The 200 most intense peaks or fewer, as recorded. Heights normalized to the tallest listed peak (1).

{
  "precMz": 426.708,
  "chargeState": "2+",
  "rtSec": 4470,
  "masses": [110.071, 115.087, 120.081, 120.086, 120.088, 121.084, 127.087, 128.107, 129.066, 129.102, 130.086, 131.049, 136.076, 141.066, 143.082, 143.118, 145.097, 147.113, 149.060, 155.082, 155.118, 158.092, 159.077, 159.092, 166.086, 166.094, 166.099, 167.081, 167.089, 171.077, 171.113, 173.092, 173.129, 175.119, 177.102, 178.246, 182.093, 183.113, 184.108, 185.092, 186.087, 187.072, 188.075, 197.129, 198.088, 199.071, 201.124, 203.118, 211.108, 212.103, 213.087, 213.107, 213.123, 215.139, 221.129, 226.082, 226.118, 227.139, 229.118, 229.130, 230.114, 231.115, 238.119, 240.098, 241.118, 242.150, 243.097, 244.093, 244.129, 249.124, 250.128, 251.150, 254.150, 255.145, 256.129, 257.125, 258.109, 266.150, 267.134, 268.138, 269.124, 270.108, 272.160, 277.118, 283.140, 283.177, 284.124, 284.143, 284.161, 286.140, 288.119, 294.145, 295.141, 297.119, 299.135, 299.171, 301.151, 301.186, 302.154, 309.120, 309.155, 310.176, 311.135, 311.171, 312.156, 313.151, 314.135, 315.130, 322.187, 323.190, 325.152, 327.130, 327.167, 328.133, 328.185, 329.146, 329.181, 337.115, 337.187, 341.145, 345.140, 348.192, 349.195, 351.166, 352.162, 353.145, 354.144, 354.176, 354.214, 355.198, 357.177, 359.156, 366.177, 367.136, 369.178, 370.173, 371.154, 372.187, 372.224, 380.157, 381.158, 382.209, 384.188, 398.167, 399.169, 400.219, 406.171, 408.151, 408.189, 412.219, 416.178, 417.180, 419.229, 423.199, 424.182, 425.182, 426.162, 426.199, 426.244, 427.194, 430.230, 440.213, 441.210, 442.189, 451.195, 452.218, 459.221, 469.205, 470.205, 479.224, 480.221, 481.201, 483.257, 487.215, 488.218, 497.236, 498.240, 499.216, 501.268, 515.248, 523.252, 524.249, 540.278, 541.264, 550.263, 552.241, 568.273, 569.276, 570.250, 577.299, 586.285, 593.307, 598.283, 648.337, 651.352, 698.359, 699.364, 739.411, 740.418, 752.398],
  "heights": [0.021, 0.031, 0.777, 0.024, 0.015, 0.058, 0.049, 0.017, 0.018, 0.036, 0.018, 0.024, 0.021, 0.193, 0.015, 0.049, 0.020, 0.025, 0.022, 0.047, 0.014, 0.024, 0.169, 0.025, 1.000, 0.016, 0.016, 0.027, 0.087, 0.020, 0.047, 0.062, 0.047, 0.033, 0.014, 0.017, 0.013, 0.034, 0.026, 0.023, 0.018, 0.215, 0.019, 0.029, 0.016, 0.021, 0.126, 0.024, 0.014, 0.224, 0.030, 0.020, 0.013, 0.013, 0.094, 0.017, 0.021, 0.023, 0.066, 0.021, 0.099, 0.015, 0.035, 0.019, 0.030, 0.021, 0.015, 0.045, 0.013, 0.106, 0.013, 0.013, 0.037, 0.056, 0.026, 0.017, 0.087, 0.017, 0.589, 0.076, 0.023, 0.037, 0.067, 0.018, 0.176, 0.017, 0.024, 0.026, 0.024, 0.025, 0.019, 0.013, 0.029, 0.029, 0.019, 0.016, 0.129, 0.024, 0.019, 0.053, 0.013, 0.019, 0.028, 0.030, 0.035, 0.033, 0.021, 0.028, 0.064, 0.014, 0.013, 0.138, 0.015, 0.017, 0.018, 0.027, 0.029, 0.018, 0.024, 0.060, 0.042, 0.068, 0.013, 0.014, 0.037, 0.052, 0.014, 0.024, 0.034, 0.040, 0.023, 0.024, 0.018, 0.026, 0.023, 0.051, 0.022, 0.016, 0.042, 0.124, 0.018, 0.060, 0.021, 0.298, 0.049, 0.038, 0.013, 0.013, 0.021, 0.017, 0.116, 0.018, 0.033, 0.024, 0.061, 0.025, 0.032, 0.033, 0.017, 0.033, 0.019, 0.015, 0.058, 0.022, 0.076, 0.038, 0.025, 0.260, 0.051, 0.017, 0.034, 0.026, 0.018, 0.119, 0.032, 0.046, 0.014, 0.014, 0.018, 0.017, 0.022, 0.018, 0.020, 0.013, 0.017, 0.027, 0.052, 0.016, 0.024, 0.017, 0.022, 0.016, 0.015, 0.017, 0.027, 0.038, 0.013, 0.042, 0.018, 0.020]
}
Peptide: ADAGTAVTF (secure, 99%)
Chemical formula: C37H57N9O14; Share of listed intensity explained: 53%; Backbone bonds with an ion: 7 of 8; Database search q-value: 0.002; Protein: Cartilage intermediate layer protein 2 (CILP2, Q8IUL8); Protein positions: 1094-1102; Measured neutral mass: 851.401 Da; Termini: one end was not made by the enzyme; Residues the ladder does not order: A1-D2
Annotation: y1+ = 166.09 | y2+ = 267.13 | b2+ = 187.07 | b3+ = 258.11 | b4+ = 315.13 | b5+ = 416.18 | b6+ = 487.22 | b7+ = 586.29 | y2-H2O+ = 249.12 | y3-H2O+ = 348.19 | y4-H2O+ = 419.23 | y6-H2O+ = 577.30 | y7-H2O+ = 648.34 | b3-H2O+ = 240.10 | b4-H2O+ = 297.12 | b5-H2O+ = 398.17 | b6-H2O+ = 469.21 | b7-H2O+ = 568.27 | a2+ = 159.08 | a3+ = 230.11 | a6+ = 459.22 | AG internal = 129.07 | AV-CO internal = 143.12 | TA-CO internal = 145.10 | TA-H2O internal = 155.08 | AV internal = 171.11 | TA internal = 173.09 | VT-CO internal = 173.13 | VT-H2O internal = 183.11 | VT internal = 201.12 | DAG internal = 244.09 | TAV-H2O internal = 254.15 | TAV internal = 272.16 | AGTA internal = 301.15 | GTAV internal = 329.18 | DAGT internal = 345.14 | immonium F = 120.08 | immonium F 13C = 121.08 | b2+ 13C = 188.08 | a3+ 13C = 231.12 | y2-H2O+ 13C = 250.13 | y2+ 13C = 268.14 | AGTA internal 13C = 302.15 | y3-H2O+ 13C = 349.20 | b5-H2O+ 13C = 399.17 | b5+ 13C = 417.18 | b6-H2O+ 13C = 470.21 | b6+ 13C = 488.22 | b7-H2O+ 13C = 569.28

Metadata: Species of origin: Homo sapiens. Protein digestion was performed with trypsin. Recorded with HCD fragmentation (instrument: Orbitrap Fusion Lumos).